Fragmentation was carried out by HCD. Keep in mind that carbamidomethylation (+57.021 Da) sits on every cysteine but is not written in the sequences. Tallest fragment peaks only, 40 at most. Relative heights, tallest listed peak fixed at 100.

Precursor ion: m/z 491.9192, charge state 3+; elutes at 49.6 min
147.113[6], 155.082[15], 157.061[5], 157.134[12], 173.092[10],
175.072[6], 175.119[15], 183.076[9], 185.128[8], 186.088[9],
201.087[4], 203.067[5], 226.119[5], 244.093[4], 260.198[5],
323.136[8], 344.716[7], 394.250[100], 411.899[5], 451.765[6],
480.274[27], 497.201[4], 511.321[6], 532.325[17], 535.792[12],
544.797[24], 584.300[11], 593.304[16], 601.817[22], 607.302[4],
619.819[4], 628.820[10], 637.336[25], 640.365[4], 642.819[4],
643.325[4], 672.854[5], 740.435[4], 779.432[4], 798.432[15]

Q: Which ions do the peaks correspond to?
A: y1 at 175.119; y4 at 532.325; y5(2+) at 344.716; y6(2+) at 394.250; y7(2+) at 451.765; y8(2+) at 480.274; y9(2+) at 544.797; y10(2+) at 601.817; y11(2+) at 637.336; y12(2+) at 672.854; b2 at 201.087; y9-H2O(2+) at 535.792; y10-NH3(2+) at 593.304; y11-NH3(2+) at 628.820; b2-H2O at 183.076; b5-H2O at 497.201; a2 at 173.092; internal AN at 186.088; internal NE at 244.093

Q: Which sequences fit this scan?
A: EAANEGDVRPFIR [0.99]

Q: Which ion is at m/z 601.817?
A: For m/z 601.817, the assignment is y10(2+): the last 10 residues (NEGDVRPFIR), charge 2+.

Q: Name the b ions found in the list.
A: b2.

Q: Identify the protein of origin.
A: Protein adenylyltransferase FICD (FICD, Q9BVA6), residues 404 to 416.

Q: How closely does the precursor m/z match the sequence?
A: We calculate m/z 491.9197, so the error is -1.0 ppm.